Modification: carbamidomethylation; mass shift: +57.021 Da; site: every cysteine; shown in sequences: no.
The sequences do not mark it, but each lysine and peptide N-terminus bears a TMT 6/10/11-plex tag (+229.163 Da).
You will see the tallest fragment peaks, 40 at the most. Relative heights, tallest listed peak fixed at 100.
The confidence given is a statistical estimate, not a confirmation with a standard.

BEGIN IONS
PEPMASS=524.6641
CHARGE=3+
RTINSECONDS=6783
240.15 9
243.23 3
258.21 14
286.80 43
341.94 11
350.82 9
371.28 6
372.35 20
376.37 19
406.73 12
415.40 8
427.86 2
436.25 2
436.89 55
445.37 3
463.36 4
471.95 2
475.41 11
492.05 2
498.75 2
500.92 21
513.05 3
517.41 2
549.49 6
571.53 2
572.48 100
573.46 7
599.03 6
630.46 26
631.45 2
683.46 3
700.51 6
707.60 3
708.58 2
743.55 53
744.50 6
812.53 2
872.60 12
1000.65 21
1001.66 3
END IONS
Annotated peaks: [(286.80, "y3 2+"), (350.82, "y4 2+"), (372.35, "b5 2+"), (376.37, "y1"), (406.73, "y5-NH3 2+ or y5-H2O 2+"), (415.40, "y5 2+"), (436.89, "b6 2+"), (471.95, "y6 2+"), (475.41, "y2"), (500.92, "b7 2+"), (517.41, "b3"), (549.49, "b8 2+"), (572.48, "y3"), (573.46, "y3 iso1"), (599.03, "b9 2+"), (630.46, "b4"), (631.45, "b4 iso1"), (683.46, "y4-NH3"), (700.51, "y4"), (743.55, "b5"), (744.50, "b5 iso1"), (872.60, "b6"), (1000.65, "b7"), (1001.66, "b7 iso1")]
Peptide: SSLLIEQPVK - 0.99
Mods: only the fixed ones
Monoisotopic mass: 1570.9700 Da
Share of listed intensity explained: 87%
Bonds covered: 7 of 9
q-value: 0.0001
Protein match: Polyhomeotic-like protein 3 (PHC3, Q8NDX5)
Location: 723-732
Species: Homo sapiens
Order not shown by the fragments: S1-L3

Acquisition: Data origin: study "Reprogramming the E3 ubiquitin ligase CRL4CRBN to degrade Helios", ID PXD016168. In terms of species, the sample is from Homo sapiens. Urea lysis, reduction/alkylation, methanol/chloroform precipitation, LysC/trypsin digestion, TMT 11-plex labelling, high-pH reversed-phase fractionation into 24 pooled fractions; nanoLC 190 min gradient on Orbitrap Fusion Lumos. Sample conditions: run type: fraction series; strain: Jurkat; material: cells; health: T-cell acute lymphoblastic leukemia cell line; time: 4 hours; tmt channels: vehicle (DMSO) x3, ALV1 1 µM, ALV2 1 µM; fraction: 21. The peptides come from proteins digested with trypsin. The instrument was Orbitrap Fusion Lumos, and the fragmentation method was CID. Low-resolution MS/MS; allow 0.5 m/z on fragment masses.